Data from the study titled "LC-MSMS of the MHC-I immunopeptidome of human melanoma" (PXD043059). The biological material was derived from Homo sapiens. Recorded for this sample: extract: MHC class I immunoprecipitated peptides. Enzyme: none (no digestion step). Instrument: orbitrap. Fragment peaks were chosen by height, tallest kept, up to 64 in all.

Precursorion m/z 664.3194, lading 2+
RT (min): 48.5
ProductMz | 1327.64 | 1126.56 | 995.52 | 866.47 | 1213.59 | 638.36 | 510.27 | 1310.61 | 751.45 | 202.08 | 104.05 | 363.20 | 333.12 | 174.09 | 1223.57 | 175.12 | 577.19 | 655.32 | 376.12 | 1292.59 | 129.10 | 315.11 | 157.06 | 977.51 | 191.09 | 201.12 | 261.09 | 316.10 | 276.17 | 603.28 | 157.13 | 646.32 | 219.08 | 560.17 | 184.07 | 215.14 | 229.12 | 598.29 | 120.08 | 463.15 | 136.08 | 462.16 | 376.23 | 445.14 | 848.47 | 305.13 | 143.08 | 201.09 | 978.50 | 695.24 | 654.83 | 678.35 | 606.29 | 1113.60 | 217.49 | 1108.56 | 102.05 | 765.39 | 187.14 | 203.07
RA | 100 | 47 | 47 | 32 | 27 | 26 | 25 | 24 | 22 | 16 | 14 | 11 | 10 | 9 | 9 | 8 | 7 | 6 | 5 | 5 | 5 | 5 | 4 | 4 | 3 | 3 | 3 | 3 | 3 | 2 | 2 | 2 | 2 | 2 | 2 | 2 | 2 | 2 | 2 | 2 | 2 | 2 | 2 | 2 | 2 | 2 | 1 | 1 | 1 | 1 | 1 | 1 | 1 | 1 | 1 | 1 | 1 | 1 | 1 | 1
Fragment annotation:
175.12	y1
276.17	y2
363.20	y3
510.27	y4
638.36	y5
751.45	y6
376.23	y6²⁺
866.47	y7
995.52	y8
1126.56	y9
1213.59	y10
202.08	b2
333.12	b3
462.16	b4
577.19	b5
848.47	y7-H2O
977.51	y8-H2O
978.50	y8-NH3
1108.56	y9-H2O
598.29	y10-H2O²⁺
184.07	b2-H2O
315.11	b3-H2O
316.10	b3-NH3
445.14	b4-NH3
560.17	b5-NH3
174.09	a2
305.13	a3
655.32	precursor-H2O²⁺
1327.64	precursor
191.09	SM-CO internal
201.12	DI-CO internal
219.08	SM internal
229.12	DI internal
261.09	ME internal
376.12	MED internal
463.15	SMED internal
102.05	imm(E)
104.05	imm(M)
120.08	imm(F)
Call: NSMEDIKFSTR - 99%
Mods: none
Mass error: +0.3 ppm
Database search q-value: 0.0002
Residues the ladder does not order: none